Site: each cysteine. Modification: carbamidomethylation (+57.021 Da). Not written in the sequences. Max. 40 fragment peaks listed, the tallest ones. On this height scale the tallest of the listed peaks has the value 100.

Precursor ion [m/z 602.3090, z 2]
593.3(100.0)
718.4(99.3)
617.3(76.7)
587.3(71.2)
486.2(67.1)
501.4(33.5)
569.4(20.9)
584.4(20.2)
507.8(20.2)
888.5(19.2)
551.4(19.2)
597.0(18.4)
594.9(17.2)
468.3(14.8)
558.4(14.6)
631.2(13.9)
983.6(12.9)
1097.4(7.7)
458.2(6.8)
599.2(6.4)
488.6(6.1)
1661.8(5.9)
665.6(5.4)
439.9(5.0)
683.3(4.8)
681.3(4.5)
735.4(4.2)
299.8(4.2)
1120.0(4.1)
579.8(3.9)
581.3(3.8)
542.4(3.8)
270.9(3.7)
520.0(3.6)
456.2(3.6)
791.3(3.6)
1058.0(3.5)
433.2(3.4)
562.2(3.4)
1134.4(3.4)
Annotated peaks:
y4: 433.2
y6: 617.3
y7: 718.4
y9: 888.5
y10^2: 501.4
b5: 486.2
b6: 587.3
y6-H2O: 599.2
y10-H2O: 983.6
b5-H2O: 468.3
b6-H2O: 569.4
a5: 458.2
parent-H2O^2: 593.3
Top hit: SDLGLTPSNDGK, 99%
Modified residues: none
Monoisotopic mass: 1202.5779 Da
Precursor mass error: +21.2 ppm
Explained intensity: 72%
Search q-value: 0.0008
From protein: Ribosome-recycling factor (frr, A0A975BPT4)
Location: 85-96
Measured neutral mass: 1202.603 Da

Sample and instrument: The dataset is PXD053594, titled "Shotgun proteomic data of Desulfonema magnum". Sample source (organism): Desulfonema magnum str. Montpellier. Conditions of this sample: material: cells; medium: benzoate; extract: whole-cell lysate, in-solution tryptic digest (shotgun). Digestion of the proteins employed trypsin. Recorded on Bruker Daltonics amaZon series. The fragment scans are low resolution (about ±0.5 m/z).